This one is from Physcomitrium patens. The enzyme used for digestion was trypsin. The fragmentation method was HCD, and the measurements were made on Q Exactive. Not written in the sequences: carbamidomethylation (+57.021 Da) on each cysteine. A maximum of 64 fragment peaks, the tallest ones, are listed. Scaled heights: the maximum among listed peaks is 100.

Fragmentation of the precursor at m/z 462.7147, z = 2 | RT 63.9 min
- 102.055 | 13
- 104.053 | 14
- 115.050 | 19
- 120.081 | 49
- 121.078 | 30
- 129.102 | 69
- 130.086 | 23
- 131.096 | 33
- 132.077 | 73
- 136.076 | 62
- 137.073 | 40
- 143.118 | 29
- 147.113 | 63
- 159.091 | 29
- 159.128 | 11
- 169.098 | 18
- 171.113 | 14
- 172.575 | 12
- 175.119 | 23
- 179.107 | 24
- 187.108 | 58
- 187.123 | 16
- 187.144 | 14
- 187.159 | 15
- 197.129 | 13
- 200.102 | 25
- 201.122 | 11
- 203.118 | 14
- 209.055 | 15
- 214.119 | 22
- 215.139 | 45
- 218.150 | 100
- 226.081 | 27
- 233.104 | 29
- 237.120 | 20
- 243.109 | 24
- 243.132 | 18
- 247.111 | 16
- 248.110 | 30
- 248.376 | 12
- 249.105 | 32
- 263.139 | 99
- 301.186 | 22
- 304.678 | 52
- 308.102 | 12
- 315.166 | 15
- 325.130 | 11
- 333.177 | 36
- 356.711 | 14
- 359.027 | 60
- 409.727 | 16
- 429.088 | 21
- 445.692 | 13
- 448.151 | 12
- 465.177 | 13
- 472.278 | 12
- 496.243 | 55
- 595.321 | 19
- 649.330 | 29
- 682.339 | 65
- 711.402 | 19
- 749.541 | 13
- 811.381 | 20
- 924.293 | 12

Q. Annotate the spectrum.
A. 147.113 y1 +K, 218.150 y2 +A, 333.177 y3 +D, 496.243 y4 +Y, 243.109 b2 +NQ, 129.102 y1-H2O, 130.086 y1-NH3, 201.122 y2-NH3, 315.166 y3-H2O, 226.081 b2-NH3, 465.177 internal WYD, 136.076 imm Y, 159.091 imm W

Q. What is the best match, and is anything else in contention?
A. NQWYDAK
Chance of being right: 99%

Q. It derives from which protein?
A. DUF3598 domain-containing protein (LOC112284125, A0A7I4E2S8), residues 260 to 266.

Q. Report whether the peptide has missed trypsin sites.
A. No, none.

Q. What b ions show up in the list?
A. b2.

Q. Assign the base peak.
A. What appears at m/z 218.150 is y2, namely the last 2 residues (AK), charge 1+.